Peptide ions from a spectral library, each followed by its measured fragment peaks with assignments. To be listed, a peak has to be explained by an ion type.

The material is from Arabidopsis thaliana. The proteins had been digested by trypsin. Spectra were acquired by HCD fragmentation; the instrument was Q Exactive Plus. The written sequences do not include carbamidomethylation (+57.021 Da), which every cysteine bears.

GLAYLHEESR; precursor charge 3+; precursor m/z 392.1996
- [102.055:4.37] Imm-E
- [110.071:41.67] Imm-H
- [112.087:6.63] Imm-R-NH3
- [136.075:62.84] Imm-Y
- [143.118:100.00] a2
- [158.092:8.61] y1-NH3
- [171.112:21.52] b2
- [175.119:28.15] y1
- [207.112:35.67] internal AY-CO
- [223.155:5.35] internal LH-CO
- [235.107:13.90] internal AY
- [251.149:8.33] internal LH
- [262.151:23.34] y2
- [267.108:8.07] internal HE
- [329.150:44.80] y5++
- [385.693:6.93] y6++
- [485.250:7.91] internal AYLH
- [520.235:30.25] y4
- [657.294:30.69] y5
- [770.378:14.28] y6
Posterior probability: 99%

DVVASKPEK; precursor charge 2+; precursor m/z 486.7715
- [129.102:46.44] y1-H2O
- [130.086:8.18] y1-NH3
- [147.113:21.96] y1
- [187.108:100.00] a2
- [199.107:5.49] internal PE-CO
- [215.102:43.75] b2
- [216.134:17.40] internal SK
- [227.103:10.77] internal PE
- [258.144:6.05] y2-H2O
- [276.154:4.77] y2
- [314.171:4.24] b3
- [330.192:5.28] y6++
- [355.198:9.01] y3-H2O
- [373.208:54.64] y3
- [379.722:8.33] y7++
- [454.222:5.58] b5-H2O
- [588.331:15.42] y5
- [659.373:28.20] y6
- [758.439:20.95] y7
Posterior probability: 99%